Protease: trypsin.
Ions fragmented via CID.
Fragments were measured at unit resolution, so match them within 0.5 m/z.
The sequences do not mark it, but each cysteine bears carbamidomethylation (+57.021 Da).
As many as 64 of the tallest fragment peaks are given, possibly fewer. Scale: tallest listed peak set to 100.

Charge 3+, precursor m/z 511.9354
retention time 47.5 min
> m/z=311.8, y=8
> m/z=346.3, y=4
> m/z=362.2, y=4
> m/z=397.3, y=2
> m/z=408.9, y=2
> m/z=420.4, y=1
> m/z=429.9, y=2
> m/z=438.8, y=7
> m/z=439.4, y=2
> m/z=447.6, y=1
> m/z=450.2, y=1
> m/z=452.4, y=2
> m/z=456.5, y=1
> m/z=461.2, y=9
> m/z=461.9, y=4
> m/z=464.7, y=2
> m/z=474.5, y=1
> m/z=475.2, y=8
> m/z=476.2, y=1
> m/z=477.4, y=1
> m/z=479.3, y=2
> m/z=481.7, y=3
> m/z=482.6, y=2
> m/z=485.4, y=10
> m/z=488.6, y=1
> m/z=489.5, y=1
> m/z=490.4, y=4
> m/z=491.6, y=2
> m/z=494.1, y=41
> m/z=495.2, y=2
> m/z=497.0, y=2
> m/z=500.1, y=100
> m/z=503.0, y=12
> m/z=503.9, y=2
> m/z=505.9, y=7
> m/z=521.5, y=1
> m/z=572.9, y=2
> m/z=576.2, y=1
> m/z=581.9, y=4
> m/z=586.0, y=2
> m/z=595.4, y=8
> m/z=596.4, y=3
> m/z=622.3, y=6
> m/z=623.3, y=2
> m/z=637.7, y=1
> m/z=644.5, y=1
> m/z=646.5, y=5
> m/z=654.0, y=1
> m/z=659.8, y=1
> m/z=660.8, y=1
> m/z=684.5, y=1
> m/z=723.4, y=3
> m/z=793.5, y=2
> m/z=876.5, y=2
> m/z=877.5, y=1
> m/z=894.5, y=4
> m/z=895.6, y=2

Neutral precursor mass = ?
From (m/z − 1.00728) × 3 we get 1532.784 Da.

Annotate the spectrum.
{"346.3": "y3", "475.2": "y4", "622.3": "y5", "723.4": "y6", "362.2": "y6²⁺", "461.2": "y8²⁺", "581.9": "y10²⁺", "646.5": "y11²⁺", "500.1": "b4", "793.5": "b7-H2O", "894.5": "b8-H2O", "476.2": "y4 M+1", "623.3": "y5 M+1", "895.6": "b8-H2O M+1"}

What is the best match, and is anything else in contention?
EIEKIPTTFENGR (0.99)

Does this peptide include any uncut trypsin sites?
The number of missed sites is 1: after K4.

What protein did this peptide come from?
Apolipoprotein D (APOD, P05090), residues 48 to 60.

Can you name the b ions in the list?
b4.

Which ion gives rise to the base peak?
The peak at m/z 500.1 belongs to b4, i.e. the first 4 residues (EIEK), charge 1+.